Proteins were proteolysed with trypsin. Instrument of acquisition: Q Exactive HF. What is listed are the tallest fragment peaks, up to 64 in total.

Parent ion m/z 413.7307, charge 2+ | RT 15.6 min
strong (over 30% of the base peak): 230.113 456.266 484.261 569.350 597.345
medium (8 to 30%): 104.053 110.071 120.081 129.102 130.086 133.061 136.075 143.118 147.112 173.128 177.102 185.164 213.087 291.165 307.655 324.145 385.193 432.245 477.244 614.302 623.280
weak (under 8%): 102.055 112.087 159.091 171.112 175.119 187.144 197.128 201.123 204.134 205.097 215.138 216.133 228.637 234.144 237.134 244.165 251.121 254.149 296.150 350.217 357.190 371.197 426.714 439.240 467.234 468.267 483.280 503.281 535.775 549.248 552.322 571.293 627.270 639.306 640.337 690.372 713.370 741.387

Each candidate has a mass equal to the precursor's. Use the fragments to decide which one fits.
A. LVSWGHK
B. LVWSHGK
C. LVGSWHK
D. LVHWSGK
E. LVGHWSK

The answer is D.

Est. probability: 99%
Peak assignments: {"y1 +K": 147.112, "y2 +G": 204.134, "y3 +S": 291.165, "y4 +W": 477.244, "y5 +H": 614.302, "y5²⁺": 307.655, "y6 +V": 713.370, "y6²⁺": 357.190, "b3 +LVH": 350.217, "y1-H2O": 129.102, "y1-NH3": 130.086, "a2": 185.164, "Imm-H": 110.071, "Imm-W": 159.091}
Apparently also in the isolation window: VASLETHAPTSK (3+, m/z 414.22): b2 171.112, y2 234.144, y4 432.245, y5 503.281, y6 640.337, y7 741.387